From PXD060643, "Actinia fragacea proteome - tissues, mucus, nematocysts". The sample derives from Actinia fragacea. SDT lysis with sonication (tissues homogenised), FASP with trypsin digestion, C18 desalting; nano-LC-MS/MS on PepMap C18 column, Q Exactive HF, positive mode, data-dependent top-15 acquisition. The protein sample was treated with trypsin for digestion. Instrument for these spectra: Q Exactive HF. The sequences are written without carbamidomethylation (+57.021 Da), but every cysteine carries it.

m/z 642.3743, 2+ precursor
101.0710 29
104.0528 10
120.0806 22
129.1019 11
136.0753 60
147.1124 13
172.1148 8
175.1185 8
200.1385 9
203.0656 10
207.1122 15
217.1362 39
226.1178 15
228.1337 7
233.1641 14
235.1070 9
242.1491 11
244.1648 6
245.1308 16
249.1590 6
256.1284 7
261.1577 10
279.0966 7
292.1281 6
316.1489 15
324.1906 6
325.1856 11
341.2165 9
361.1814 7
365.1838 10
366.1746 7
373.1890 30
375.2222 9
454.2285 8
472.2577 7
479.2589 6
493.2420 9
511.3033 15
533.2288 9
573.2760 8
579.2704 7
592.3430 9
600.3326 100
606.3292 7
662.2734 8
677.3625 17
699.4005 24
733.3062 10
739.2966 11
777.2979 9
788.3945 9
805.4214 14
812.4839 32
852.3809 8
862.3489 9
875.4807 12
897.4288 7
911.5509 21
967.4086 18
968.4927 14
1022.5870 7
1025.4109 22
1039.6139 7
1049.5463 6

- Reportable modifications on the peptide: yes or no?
  No reportable modification.

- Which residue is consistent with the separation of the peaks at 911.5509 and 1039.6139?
  Gap 128.0630: glutamine (Q), residue mass 128.0586.

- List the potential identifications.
  MLQVLVPQVEK (99%)

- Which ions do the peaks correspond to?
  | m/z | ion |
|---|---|
| 101.0710 | Imm-Q |
| 104.0528 | Imm-M |
| 129.1019 | y1-H2O+ |
| 147.1124 | y1+ |
| 217.1362 | a2+ |
| 245.1308 | b2+ |
| 325.1856 | VPQ internal |
| 341.2165 | LQV internal |
| 373.1890 | b3+ |
| 375.2222 | y3+ |
| 454.2285 | PQVE internal |
| 472.2577 | b4+ |
| 511.3033 | y9-H2O++ |
| 600.3326 | y5+ |
| 699.4005 | y6+ |
| 812.4839 | y7+ |
| 911.5509 | y8+ |
| 1022.5870 | y9-NH3+ |
| 1039.6139 | y9+ |
Another precursor seems to contribute: LHDLLLYDYDEGDEGR [z=3] - y1+ 175.1185, y3+ 361.1814, b3+ 366.1746, b4+ 479.2589, y5+ 533.2288, b5+ 592.3430, y6+ 662.2734, y7+ 777.2979